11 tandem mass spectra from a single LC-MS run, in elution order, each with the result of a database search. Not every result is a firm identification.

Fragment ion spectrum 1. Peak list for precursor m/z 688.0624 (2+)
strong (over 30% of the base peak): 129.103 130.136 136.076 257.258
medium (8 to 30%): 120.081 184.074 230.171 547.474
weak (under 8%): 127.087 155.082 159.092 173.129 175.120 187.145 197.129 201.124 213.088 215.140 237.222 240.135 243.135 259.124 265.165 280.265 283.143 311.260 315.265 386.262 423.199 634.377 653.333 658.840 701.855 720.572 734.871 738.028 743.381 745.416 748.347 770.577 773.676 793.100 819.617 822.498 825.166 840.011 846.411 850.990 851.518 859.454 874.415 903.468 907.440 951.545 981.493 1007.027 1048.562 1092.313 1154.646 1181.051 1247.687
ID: not identified

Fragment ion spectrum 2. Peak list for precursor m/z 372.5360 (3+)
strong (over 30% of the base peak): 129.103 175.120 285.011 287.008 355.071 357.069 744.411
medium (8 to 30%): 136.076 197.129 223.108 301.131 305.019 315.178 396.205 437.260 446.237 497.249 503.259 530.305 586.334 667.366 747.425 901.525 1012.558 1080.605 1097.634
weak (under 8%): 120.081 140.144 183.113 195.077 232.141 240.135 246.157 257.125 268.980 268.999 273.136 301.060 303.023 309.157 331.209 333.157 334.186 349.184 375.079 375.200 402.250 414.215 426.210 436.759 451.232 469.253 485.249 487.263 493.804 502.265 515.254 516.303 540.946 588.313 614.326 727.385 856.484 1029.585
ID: HYIQKPSSR
Conf.: fair, 80%
Explained peaks: 175.120 is y1, 349.184 is y3, 446.237 is y4, 301.131 is b2, 414.215 is b3, 396.205 is b3-H2O, 273.136 is a2, 136.076 is imm. Y

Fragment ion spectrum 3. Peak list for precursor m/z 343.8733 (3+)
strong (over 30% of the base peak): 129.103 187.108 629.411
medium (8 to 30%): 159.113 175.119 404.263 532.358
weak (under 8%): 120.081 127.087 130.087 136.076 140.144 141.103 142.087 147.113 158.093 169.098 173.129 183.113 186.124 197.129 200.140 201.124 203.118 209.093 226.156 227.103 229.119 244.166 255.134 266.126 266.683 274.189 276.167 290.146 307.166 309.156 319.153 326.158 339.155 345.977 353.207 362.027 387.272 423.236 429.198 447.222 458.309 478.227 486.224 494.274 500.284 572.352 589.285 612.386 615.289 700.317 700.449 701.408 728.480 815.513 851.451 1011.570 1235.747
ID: unassigned

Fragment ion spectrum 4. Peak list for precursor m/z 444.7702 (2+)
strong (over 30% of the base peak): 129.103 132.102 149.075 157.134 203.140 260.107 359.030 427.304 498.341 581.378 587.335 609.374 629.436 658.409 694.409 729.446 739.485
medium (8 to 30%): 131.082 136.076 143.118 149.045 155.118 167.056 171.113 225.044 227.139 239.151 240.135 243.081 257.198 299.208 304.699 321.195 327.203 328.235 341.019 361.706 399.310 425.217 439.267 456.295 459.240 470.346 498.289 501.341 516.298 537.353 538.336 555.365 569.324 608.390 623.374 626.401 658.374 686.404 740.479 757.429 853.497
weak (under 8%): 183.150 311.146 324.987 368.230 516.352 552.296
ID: MQKKAVAI
Conf.: good, 95%
Modified residues: none
Calculated monoisotopic mass: 887.5263 Da
Share of listed intensity explained: 35%
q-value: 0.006
Residues whose order the peaks leave open: M1-Q2
Explained peaks: 132.102 is y1, 203.140 is y2, 501.341 is y5, 629.436 is y6, 260.107 is b2, 516.298 is b4, 587.335 is b5, 686.404 is b6, 243.081 is b2-NH3, 498.289 is b4-H2O, 569.324 is b5-H2O, 658.409 is a6, 299.208 is int KAV, 328.235 is int KKA, 427.304 is int KKAV, 456.295 is int QKKA

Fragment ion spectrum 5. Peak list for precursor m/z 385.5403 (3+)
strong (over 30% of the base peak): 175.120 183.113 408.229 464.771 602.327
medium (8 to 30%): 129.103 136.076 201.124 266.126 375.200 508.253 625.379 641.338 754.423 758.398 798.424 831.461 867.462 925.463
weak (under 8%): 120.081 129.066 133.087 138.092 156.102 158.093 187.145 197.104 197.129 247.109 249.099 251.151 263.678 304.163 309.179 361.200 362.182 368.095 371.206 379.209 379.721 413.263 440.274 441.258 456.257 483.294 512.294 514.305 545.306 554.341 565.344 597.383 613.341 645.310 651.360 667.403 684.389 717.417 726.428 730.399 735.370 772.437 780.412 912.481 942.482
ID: HQLEHLHQI
Conf.: fair, 70%
Explained peaks: 266.126 is b2, 379.209 is b3, 508.253 is b4, 645.310 is b5, 758.398 is b6, 249.099 is b2-NH3, 361.200 is b3-H2O, 362.182 is b3-NH3, 730.399 is a6

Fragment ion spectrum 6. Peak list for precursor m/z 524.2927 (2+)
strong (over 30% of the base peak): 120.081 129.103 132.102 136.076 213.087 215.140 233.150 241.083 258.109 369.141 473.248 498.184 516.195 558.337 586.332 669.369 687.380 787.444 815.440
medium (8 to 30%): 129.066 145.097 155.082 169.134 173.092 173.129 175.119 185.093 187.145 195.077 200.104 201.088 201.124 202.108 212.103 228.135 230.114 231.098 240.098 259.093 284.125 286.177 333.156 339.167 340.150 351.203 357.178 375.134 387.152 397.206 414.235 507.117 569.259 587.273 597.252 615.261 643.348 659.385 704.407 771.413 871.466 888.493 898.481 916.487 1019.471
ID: RQTSITQTI
Conf.: good, 95%
Modified residues: none
Calculated monoisotopic mass: 1046.5720 Da
Share of listed intensity explained: 40%
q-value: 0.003
Residues whose order the peaks leave open: R1-S4
Explained peaks: 132.102 is y1, 233.150 is y2, 473.248 is b4, 586.332 is b5, 687.380 is b6, 815.440 is b7, 916.487 is b8, 215.140 is y2-H2O, 669.369 is b6-H2O, 898.481 is b8-H2O, 558.337 is a5, 659.385 is a6, 787.444 is a7, 888.493 is a8

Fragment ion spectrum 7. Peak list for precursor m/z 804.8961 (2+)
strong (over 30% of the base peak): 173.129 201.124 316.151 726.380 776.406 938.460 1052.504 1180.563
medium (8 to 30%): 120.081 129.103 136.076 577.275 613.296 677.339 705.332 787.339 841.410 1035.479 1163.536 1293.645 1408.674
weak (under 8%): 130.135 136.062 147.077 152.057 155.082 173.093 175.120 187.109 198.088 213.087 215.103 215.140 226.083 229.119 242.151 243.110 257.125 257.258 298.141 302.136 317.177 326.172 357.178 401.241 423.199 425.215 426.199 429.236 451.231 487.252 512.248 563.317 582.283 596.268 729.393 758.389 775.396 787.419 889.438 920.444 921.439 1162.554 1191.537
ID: unidentified

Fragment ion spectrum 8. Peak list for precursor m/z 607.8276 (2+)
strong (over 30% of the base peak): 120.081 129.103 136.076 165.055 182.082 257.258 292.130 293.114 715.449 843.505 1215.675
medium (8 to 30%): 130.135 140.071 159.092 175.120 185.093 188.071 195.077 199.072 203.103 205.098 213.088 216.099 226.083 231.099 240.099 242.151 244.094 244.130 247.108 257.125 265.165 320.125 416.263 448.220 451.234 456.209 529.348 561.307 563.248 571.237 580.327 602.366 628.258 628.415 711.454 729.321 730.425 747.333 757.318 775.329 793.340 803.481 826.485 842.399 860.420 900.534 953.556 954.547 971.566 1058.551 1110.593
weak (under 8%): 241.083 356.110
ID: NEQQSVLQRI
Conf.: firm, 99%
Modified residues: none
Calculated monoisotopic mass: 1213.6415 Da
Share of listed intensity explained: 18%
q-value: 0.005
Residues whose order the peaks leave open: N1-E2, Q8-I10
Explained peaks: 416.263 is y3, 529.348 is y4, 628.415 is y5, 715.449 is y6, 843.505 is y7, 971.566 is y8, 244.094 is b2, 826.485 is y7-NH3, 953.556 is y8-H2O, 954.547 is y8-NH3, 226.083 is b2-H2O, 216.099 is a2

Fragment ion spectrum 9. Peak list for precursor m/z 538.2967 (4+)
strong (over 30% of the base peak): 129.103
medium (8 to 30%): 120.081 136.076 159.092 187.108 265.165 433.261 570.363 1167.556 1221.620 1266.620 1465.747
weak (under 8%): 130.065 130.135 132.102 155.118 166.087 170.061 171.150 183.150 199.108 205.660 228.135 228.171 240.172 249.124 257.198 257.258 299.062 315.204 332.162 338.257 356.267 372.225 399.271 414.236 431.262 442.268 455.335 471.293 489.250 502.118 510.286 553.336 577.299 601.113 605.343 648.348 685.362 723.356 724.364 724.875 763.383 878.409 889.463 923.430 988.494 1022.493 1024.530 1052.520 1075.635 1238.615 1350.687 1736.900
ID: KKVVDPFSKKDWYDVKAP
Conf.: good, 90%
Modified residues: none
Calculated monoisotopic mass: 2149.1572 Da
Share of listed intensity explained: 54%
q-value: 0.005
Residues whose order the peaks leave open: P6-D14, A17-P18
Explained peaks: 187.108 is y2, 315.204 is y3, 257.198 is b2, 129.103 is b2^2, 356.267 is b3, 455.335 is b4, 228.171 is b4^2, 570.363 is b5, 1736.900 is b14, 1465.747 is y12-H2O, 240.172 is b2-NH3, 338.257 is b3-H2O, 553.336 is b5-NH3, 332.162 is int PFS, 372.225 is int KKD, 414.236 is int DVKA, 442.268 is int KVVD, 120.081 is imm. F, 136.076 is imm. Y, 159.092 is imm. W

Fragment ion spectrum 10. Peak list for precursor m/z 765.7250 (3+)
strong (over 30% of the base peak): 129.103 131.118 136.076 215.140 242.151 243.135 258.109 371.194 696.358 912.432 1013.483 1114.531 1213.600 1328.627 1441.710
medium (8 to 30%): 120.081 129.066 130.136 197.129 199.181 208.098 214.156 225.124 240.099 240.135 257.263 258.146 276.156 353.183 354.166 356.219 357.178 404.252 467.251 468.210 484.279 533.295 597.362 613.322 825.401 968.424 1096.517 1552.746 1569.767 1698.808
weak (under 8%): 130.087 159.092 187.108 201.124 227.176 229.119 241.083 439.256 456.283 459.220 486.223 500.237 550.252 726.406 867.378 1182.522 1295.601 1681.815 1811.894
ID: IQEIIEQLDVTTSEYEKEK
Conf.: firm, 99%
Modified residues: none
Calculated monoisotopic mass: 2294.1529 Da
Share of listed intensity explained: 83%
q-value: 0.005
Residues whose order the peaks leave open: I1-Q2, E18-K19
Explained peaks: 276.156 is y2, 404.252 is y3, 533.295 is y4, 696.358 is y5, 825.401 is y6, 912.432 is y7, 1013.483 is y8, 1114.531 is y9, 1213.600 is y10, 1328.627 is y11, 1441.710 is y12, 1569.767 is y13, 1698.808 is y14, 1811.894 is y15, 242.151 is b2, 371.194 is b3, 484.279 is b4, 597.362 is b5, 726.406 is b6, 129.103 is y1-H2O, 130.087 is y1-NH3, 258.146 is y2-H2O, 1096.517 is y9-H2O, 1552.746 is y13-NH3, 225.124 is b2-NH3, 353.183 is b3-H2O, 354.166 is b3-NH3, 467.251 is b4-NH3, 214.156 is a2, 456.283 is a4, 199.181 is int II-CO, 201.124 is int VT, 215.140 is int EI-CO, 227.176 is int II, 229.119 is int LD, 240.099 is int QE-H2O, 243.135 is int EI, 258.109 is int QE, 356.219 is int EII, 357.178 is int QLD, 486.223 is int EQLD, 550.252 is int EYEK, 136.076 is imm. Y

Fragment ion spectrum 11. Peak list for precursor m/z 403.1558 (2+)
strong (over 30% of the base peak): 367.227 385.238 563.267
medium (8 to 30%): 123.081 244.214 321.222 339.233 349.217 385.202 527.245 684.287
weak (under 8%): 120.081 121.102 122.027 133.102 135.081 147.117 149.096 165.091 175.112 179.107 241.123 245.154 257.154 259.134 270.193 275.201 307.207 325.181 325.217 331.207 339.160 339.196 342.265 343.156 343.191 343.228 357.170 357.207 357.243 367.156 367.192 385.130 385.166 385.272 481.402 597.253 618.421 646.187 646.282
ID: unidentified

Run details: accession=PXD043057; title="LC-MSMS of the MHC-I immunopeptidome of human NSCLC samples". Sample species: Homo sapiens. Frozen tumor tissue homogenized in CHAPS lysis buffer; MHC I complexes immunoprecipitated with W6/32 antibody beads, acid-eluted, peptides desalted on C18 stage tips; label-free nanoLC-MS/MS (C18, positive mode) on Q Exactive HF or Orbitrap Exploris 480. Sample details: material: lung tumor tissue; clinical group: non-small cell lung carcinoma; extract: MHC class I immunoprecipitation (W6/32), eluted peptides. Measurement was carried out with no protease digestion.